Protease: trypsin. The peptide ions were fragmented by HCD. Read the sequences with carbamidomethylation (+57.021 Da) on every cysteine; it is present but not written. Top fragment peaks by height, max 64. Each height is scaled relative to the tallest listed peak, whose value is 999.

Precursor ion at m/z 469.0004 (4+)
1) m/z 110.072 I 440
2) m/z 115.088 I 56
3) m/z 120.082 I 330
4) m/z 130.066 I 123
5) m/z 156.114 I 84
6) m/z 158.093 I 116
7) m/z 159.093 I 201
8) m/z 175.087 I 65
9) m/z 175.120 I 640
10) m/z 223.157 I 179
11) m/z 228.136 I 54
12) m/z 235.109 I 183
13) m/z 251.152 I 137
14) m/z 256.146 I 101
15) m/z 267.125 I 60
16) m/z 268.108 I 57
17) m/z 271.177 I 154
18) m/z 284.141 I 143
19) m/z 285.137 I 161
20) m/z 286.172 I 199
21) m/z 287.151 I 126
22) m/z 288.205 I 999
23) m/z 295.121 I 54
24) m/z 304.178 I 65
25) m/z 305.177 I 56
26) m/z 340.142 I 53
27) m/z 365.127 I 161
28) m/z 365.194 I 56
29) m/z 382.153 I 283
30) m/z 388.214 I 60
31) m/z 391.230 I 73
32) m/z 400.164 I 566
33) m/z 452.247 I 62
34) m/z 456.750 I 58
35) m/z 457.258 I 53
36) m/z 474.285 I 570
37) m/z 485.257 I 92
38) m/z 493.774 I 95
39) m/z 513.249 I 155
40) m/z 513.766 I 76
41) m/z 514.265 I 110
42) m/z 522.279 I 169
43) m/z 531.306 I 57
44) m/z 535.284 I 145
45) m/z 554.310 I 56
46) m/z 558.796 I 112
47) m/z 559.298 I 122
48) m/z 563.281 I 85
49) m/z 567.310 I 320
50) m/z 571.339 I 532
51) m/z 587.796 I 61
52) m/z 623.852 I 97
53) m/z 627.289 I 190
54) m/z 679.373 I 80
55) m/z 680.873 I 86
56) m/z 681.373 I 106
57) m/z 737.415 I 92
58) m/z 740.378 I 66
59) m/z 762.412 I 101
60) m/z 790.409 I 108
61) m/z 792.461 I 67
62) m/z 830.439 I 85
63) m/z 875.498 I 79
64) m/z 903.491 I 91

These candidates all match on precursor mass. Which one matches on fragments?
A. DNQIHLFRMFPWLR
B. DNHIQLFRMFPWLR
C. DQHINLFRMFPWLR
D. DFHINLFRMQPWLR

D. The matched b and y ions number 5 for A, 5 for B, 5 for C and 17 for D.

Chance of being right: 99%
Annotation: 288.205: y2, 175.120: y1, 474.285: y3, 400.164: b3, 571.339: y4, 110.072: imm(H), 120.082: imm(F), 567.310: y8 2+, 382.153: b3-H2O, 159.093: imm(W), 286.172: y4 2+, 627.289: b5, 235.109: a2, 223.157: int HI-CO, 522.279: b8 2+, 285.137: int FH, 513.249: b4, 271.177: y2-NH3, 284.141: int PW, 251.152: int HI, 559.298: y8-NH3 2+ M+1, 158.093: y1-NH3, 558.796: y8-NH3 2+, 681.373: y10 2+ M+1, 256.146: int PW-CO, 623.852: y9 2+, 493.774: y7 2+, 485.257: y7-NH3 2+, 737.415: y11 2+, 680.873: y10 2+, 563.281: int FRMQ, 830.439: y6, 513.766: b8-NH3 2+, 740.378: b6, 304.178: int FR, 587.796: b9 2+, 531.306: int NLFR, 554.310: y4-NH3, 365.194: int HIN, 228.136: int IN, 457.258: y3-NH3